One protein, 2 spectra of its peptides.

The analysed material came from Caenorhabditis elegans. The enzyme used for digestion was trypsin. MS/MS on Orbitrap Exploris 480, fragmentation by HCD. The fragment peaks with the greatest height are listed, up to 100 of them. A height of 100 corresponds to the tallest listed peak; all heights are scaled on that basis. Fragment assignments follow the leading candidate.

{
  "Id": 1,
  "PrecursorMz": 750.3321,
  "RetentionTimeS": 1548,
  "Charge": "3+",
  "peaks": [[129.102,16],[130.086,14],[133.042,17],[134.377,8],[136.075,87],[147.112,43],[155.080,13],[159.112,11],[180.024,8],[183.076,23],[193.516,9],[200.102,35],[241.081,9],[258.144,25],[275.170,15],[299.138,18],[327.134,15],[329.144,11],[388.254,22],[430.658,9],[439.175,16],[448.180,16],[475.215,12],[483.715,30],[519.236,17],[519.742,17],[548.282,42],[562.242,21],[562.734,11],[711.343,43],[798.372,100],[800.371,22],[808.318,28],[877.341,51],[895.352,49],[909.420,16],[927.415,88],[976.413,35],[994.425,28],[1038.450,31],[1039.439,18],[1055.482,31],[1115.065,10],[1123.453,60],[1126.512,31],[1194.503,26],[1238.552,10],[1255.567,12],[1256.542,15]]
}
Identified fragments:
m/z 147.112: y1 +K
m/z 275.170: y2 +Q
m/z 388.254: y3 +L
m/z 548.282: y4 +C[Carbamidomethyl]
m/z 711.343: y5 +Y
m/z 798.372: y6 +S
m/z 927.415: y7 +E
m/z 1055.482: y8 +Q
m/z 1126.512: y9 +A
m/z 1255.567: y10 +E
m/z 327.134: b2 +YY
m/z 808.318: b6
m/z 895.352: b7 +S
m/z 448.180: b7^2+
m/z 994.425: b8 +V
m/z 1123.453: b9 +E
m/z 562.242: b9^2+
m/z 1194.503: b10 +A
m/z 129.102: y1-H2O
m/z 130.086: y1-NH3
m/z 258.144: y2-NH3
m/z 909.420: y7-H2O
m/z 1038.450: y8-NH3
m/z 519.236: y8-H2O^2+
m/z 877.341: b7-H2O
m/z 439.175: b7-H2O^2+
m/z 976.413: b8-H2O
m/z 299.138: a2
m/z 200.102: AQ internal
m/z 329.144: EAQ internal
m/z 133.042: immonium C(cam)
m/z 136.075: immonium Y
m/z 519.742: y8-H2O^2+ M+1
Assignment: YYDHTQSVEAQESYC[Carbamidomethyl]LQK
ID confidence: 99%

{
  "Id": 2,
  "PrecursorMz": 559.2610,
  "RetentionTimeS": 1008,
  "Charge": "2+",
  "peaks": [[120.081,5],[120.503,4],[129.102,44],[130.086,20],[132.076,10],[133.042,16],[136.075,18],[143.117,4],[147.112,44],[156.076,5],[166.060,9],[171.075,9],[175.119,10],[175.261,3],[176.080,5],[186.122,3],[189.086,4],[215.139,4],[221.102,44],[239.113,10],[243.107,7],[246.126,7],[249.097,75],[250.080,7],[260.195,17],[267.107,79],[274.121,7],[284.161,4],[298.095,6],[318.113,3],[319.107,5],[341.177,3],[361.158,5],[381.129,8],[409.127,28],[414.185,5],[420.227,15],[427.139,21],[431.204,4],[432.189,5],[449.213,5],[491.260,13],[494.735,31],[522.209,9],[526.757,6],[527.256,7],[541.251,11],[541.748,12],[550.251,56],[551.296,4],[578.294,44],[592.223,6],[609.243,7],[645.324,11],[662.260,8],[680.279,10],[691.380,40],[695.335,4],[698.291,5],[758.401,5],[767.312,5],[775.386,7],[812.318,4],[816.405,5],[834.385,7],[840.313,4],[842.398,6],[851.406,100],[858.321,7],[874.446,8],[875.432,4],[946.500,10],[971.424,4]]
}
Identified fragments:
m/z 147.112: y1 +K
m/z 260.195: y2 +L
m/z 420.227: y3 +C[Carbamidomethyl]
m/z 491.260: y4 +A
m/z 578.294: y5 +S
m/z 691.380: y6 +L
m/z 851.406: y7 +C[Carbamidomethyl]
m/z 494.735: y8^2+ +H
m/z 267.107: b2 +EH
m/z 427.139: b3 +C[Carbamidomethyl]
m/z 698.291: b6 +LSA
m/z 858.321: b7 +C[Carbamidomethyl]
m/z 129.102: y1-H2O
m/z 130.086: y1-NH3
m/z 834.385: y7-NH3
m/z 249.097: b2-H2O
m/z 409.127: b3-H2O
m/z 522.209: b4-H2O
m/z 609.243: b5-H2O
m/z 680.279: b6-H2O
m/z 840.313: b7-H2O
m/z 239.113: a2
m/z 550.251: prec-H2O^2+
m/z 246.126: C[Carbamidomethyl]L-CO internal
m/z 274.121: C[Carbamidomethyl]L internal
m/z 298.095: HC[Carbamidomethyl] internal
m/z 319.107: SAC[Carbamidomethyl] internal
m/z 432.189: C[Carbamidomethyl]LSA internal
m/z 133.042: immonium C(cam)
Assignment: EHC[Carbamidomethyl]LSAC[Carbamidomethyl]LK
ID confidence: 99%

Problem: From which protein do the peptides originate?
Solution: PAN domain protein (noah-2, Q9XUE5).

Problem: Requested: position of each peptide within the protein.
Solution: EHCLSACLK (151-159), YYDHTQSVEAQESYCLQK (230-247).

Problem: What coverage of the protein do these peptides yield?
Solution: Covered residues: 27/741 (4%).